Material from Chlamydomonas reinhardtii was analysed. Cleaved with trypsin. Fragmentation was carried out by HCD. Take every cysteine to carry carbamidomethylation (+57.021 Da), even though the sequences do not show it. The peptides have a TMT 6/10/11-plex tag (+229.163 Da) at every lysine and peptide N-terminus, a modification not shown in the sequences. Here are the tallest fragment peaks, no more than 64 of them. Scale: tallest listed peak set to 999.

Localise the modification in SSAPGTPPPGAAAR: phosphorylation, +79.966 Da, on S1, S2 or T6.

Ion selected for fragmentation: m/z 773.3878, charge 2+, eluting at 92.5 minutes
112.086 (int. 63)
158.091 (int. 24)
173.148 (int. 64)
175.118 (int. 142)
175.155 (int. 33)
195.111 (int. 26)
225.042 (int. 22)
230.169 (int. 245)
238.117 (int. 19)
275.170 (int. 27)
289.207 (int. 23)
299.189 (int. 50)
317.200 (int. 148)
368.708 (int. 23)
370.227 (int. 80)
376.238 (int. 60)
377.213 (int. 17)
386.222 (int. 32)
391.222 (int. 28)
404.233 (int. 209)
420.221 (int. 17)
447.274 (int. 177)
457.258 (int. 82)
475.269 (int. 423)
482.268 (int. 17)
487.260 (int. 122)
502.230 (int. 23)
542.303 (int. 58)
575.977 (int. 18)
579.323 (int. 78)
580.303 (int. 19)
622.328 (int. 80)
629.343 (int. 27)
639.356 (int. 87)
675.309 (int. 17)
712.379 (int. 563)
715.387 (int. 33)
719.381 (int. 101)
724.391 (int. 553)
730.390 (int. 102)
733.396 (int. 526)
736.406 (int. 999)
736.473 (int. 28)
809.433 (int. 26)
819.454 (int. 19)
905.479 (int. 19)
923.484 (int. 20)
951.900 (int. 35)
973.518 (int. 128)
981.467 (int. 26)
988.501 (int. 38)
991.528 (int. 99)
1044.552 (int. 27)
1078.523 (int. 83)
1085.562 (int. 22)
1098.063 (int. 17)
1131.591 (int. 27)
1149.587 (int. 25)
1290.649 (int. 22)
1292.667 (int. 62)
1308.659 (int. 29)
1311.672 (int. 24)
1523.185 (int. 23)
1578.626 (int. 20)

Judged by b2 at 404.233, b3 at 475.269 and b5 at 629.343, the fit is to T6 and not to S2. Ion evidence (b1 at 317.200, b2 at 404.233 and b3 at 475.269) fits T6, not S1. The modification is located at T6, i.e. SSAPGT(+79.97)PPPGAAAR.

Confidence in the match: 99%
What each peak is: immonium R-NH3 (112.086); y1-NH3 (158.091); y1 (175.118); int PP (195.111); intact tag (230.169); a1 (289.207); b1 (317.200); y8++ (368.708); a2 (376.238); b2-H2O (386.222); b2 (404.233); int PPPGA (420.221); a3 (447.274); b3-H2O (457.258); b3 (475.269); y11-H3PO4++ (487.260); y6 (542.303); y7-NH3 (622.328); b5 (629.343); y7 (639.356); b6-H3PO4 (712.379); y8-NH3 (719.381); prec-H3PO4++ (724.391); y8 (736.406); b7-H3PO4 (809.433); y11-H3PO4 (973.518); y12-H3PO4 (1044.552); b11-H3PO4 (1131.591)